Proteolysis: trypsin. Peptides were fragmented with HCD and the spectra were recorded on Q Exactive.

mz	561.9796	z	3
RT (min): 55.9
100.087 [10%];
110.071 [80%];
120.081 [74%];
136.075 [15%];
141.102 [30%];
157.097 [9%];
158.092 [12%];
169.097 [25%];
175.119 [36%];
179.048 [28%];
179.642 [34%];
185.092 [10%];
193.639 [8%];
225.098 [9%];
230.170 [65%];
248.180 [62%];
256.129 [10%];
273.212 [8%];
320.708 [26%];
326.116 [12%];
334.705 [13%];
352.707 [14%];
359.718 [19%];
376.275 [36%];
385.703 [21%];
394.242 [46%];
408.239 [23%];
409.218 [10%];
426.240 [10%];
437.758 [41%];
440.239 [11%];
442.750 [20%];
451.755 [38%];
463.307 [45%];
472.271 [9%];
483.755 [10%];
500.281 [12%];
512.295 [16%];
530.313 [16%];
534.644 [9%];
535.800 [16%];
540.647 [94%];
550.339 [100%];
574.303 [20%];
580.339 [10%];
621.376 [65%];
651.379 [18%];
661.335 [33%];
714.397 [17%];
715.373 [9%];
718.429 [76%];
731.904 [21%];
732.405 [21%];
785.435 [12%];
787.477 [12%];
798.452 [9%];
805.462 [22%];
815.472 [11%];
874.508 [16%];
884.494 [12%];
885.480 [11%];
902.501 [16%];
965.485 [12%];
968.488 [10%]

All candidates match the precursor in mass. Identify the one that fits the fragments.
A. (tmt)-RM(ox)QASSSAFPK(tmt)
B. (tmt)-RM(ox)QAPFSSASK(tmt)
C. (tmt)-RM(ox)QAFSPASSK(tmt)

Answer: C
Ion types: b and y; matched: 4 for A, 6 for B and 11 for C.

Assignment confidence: confident, 99%
Annotation: y3 (550.339), prec-CH4SO+++ (540.647), y5 (718.429), imm F (120.081), y4 (621.376), tag ion (230.170), y2 (463.307), y1 (376.275), y6 (805.462), b4 (732.405), y5++ (359.718), b4-H2O (714.397), b6-CH4SO (902.501), b5++ (440.239), b5-CH4SO (815.472), int. SPA (256.129), b6++ (483.755), b4-NH3 (715.373), b1++ (193.639)